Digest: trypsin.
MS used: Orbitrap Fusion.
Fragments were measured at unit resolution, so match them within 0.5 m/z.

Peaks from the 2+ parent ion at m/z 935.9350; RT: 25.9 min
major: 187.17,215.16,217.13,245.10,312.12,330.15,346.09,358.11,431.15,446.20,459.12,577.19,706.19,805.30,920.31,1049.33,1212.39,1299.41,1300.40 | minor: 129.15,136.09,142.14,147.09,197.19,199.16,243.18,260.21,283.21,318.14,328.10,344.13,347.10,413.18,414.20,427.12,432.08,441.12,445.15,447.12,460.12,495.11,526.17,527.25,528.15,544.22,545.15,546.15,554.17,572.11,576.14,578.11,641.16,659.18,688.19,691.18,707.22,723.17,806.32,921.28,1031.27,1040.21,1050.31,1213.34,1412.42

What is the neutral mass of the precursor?
1869.855 Da, from (m/z − 1.00728) × 2.

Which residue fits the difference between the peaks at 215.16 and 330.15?
The gap is 114.99, which matches aspartate (D), residue mass 115.03.

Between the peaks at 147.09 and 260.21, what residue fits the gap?
The peaks are 113.12 apart, matching leucine or isoleucine (L/I) with residue mass 113.08.

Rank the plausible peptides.
ITDEISYEDVEMGELK [0.99]

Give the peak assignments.
136.09: imm. Y
147.09: y1
187.17: a2
215.16: b2
243.18: y2-NH3
260.21: y2
312.12: b3-H2O
330.15: b3
431.15: a4
441.12: b4-H2O
446.20: y4
447.12: y4 iso1
459.12: b4
460.12: b4 iso1
544.22: a5
554.17: b5-H2O
572.11: b5
577.19: y5
578.11: y5 iso1
659.18: b6
688.19: y6-H2O
706.19: y6
707.22: y6 iso1
805.30: y7
806.32: y7 iso1
920.31: y8
921.28: y8 iso1
1031.27: y9-H2O
1049.33: y9
1050.31: y9 iso1
1212.39: y10
1213.34: y10 iso1
1299.41: y11
1300.40: y11 iso1
1412.42: y12

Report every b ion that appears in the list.
b2, b3, b4, b5 and b6.

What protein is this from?
Integrator complex subunit 4 (IntS4, Q9W3E1, Drosophila melanogaster), residues 114 to 129.